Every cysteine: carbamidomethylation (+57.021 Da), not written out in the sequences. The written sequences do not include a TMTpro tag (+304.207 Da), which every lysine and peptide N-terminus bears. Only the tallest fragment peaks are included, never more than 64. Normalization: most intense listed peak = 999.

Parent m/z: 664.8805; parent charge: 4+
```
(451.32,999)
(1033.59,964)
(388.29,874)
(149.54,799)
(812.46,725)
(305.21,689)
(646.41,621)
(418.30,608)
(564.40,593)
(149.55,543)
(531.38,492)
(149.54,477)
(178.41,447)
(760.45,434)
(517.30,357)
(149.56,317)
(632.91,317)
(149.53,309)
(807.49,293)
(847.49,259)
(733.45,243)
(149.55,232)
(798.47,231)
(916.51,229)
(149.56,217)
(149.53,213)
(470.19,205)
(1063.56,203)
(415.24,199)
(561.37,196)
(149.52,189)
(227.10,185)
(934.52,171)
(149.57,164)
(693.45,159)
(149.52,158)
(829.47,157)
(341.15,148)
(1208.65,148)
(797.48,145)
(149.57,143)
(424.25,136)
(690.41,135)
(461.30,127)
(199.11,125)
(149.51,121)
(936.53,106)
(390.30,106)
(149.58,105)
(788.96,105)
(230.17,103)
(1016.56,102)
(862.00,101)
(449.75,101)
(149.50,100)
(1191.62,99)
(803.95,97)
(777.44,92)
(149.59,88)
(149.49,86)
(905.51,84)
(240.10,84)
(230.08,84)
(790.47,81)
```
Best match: IIDNSSEQKPENELK
Certainty: 99%
Not ruled out: none
Mods: only the fixed ones
Precursor error: +1.1 ppm
Matched intensity: 60%
Backbone bonds with an ion: 14 of 14
Protein match: Probable JmjC domain-containing histone demethylation protein 2C (JMJD1C, Q15652)
Protein positions: 388-402
Species: Homo sapiens
Neutral mass: 2655.493 Da
Order taken from the database: none
Peak identities: 199.11 (int PE-CO), 227.10 (int PE), 230.08 (int DN), 305.21 (whole tag), 341.15 (int PEN), 390.30 (a1+), 418.30 (b1+), 451.32 (y1+), 470.19 (int PENE), 517.30 (y6++), 531.38 (b2+), 561.37 (int QK), 564.40 (y2+), 646.41 (b3+), 690.41 (int EQK), 693.45 (y3+), 733.45 (y7++), 760.45 (b4+), 777.44 (int SEQK), 788.96 (y8-NH3++), 790.47 (y4-NH3+), 797.48 (y8++), 803.95 (b9-NH3++), 807.49 (y4+), 812.46 (b9++), 829.47 (b5-H2O+), 847.49 (b5+), 862.00 (y9++), 905.51 (y10++), 916.51 (b6-H2O+), 934.52 (b6+), 936.53 (y5+), 1016.56 (y6-NH3+), 1033.59 (y6+), 1063.56 (b7+), 1191.62 (b8+)

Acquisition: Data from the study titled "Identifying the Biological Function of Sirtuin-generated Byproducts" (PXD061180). Material from Homo sapiens was analysed. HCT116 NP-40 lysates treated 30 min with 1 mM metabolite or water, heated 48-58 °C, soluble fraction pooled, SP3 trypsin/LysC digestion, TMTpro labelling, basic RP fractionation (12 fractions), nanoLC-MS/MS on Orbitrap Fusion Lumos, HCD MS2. Conditions of this sample: strain: HCT116; material: cell lysate; extract: soluble fraction after 48-58 °C heat gradient; multiplexed treatments: water control, O-acetyl-ADP-ribose, ADP-ribose, nicotinamide, NAD, AMP (1 mM each). Protease for the digest: trypsin. Fragmentation by HCD; spectra measured on Orbitrap Fusion Lumos.